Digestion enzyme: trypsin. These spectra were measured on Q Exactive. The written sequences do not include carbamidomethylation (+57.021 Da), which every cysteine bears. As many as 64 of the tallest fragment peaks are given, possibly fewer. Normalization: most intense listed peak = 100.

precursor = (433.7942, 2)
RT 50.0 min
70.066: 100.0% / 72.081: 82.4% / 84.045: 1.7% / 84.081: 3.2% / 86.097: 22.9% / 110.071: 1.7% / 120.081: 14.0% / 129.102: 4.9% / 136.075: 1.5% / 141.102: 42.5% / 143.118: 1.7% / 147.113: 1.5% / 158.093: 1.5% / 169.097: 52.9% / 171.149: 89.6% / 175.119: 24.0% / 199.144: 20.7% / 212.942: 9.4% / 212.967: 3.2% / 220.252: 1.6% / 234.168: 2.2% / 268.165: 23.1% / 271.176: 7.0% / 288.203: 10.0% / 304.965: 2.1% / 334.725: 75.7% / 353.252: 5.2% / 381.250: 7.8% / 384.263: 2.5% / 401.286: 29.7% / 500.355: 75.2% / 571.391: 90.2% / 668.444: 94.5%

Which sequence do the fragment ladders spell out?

Converting the precursor at m/z 433.7942 (2+) to neutral mass gives 865.574 Da.

y series, read from the C-terminus, starting from water plus a proton (19.018):
y1 175.119: +156.101 = R
y2 288.203: +113.084 = L/I
y3 401.286: +113.083 = L/I
y4 500.355: +99.069 = V
y5 571.391: +71.036 = A
y6 668.444: +97.053 = P
Taking the last y ion from MH+ leaves 198.14 = perhaps V + V

Partial sequence: <gap 198.14>PAVLLR. I and L are not distinguished.

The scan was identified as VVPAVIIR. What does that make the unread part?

The gap of 198.14 is VV, calculated 198.137.
Whole peptide: calculated 865.575 Da, measured 865.574.

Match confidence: 0.99
Peak identities:
70.07 → imm. P
72.08 → imm. V
86.10 → imm. L/I
141.10 → int. PA-CO
158.09 → y1-NH3
169.10 → int. PA
171.15 → a2
175.12 → y1
199.14 → b2
268.17 → int. VPA
271.18 → y2-NH3
288.20 → y2
334.73 → y6++
381.25 → int. PAVI
384.26 → y7++
401.29 → y3
500.36 → y4
571.39 → y5
668.44 → y6